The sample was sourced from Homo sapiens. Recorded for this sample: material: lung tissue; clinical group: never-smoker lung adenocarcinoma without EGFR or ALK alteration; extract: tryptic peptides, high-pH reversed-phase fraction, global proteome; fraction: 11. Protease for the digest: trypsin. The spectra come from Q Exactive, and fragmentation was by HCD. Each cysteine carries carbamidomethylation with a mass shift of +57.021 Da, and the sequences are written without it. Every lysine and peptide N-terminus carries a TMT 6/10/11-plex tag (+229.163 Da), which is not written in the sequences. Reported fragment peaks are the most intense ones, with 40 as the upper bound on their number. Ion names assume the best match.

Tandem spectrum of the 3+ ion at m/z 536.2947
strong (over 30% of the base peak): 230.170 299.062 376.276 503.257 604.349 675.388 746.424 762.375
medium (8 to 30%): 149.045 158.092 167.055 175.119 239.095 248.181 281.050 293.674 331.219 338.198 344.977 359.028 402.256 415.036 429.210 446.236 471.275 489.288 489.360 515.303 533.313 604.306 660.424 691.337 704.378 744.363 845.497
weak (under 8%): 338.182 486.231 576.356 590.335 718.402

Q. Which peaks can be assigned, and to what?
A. 175.119 y1, 446.236 y4, 503.257 y5, 604.306 y6, 691.337 y7, 762.375 y8, 331.219 b1, 533.313 b3, 604.349 b4, 675.388 b5, 746.424 b6, 845.497 b7, 158.092 y1-NH3, 429.210 y4-NH3, 486.231 y5-NH3, 744.363 y8-H2O, 515.303 b3-H2O, 576.356 a4, 230.170 intact tag

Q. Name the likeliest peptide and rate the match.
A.
  TTTAAAVASTGPSSR (90%)

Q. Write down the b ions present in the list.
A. b1, b3, b4, b5, b6 and b7.

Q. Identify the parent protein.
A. Microtubule-associated protein 4 (MAP4, P27816), residues 810 to 824.